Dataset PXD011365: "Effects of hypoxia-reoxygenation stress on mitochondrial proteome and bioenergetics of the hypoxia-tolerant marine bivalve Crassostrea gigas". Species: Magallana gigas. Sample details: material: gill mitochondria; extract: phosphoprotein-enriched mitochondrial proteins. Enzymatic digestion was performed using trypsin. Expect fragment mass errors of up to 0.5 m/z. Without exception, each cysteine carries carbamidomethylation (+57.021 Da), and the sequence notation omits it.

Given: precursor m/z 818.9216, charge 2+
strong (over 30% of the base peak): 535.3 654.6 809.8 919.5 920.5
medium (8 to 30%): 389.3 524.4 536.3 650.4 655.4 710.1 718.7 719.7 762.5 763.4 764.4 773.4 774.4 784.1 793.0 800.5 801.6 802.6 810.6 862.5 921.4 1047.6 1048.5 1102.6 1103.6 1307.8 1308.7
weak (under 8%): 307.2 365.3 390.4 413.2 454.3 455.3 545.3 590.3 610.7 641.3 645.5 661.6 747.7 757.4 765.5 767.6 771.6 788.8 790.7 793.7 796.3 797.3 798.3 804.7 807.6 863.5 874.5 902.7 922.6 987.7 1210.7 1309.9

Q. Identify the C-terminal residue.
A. R, arginine.

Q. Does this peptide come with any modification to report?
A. No, there is none to report.

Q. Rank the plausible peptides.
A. LSEPYKGVIDCTVR [high]

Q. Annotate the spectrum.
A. 524.4 [y9^2+], 535.3 [y4], 536.3 [y4 iso1], 590.3 [b5], 650.4 [y5], 654.6 [y11^2+], 710.1 [y12-18^2+], 757.4 [b7-18], 762.5 [y13^2+], 763.4 [y6], 764.4 [y6 iso1], 809.8 [prec-18^2+], 862.5 [y7], 863.5 [y7 iso1], 874.5 [b8], 919.5 [y8], 920.5 [y8 iso1], 987.7 [b9], 1047.6 [y9], 1048.5 [y9 iso1], 1102.6 [b10], 1103.6 [b10 iso1], 1210.7 [y10], 1307.8 [y11], 1308.7 [y11 iso1]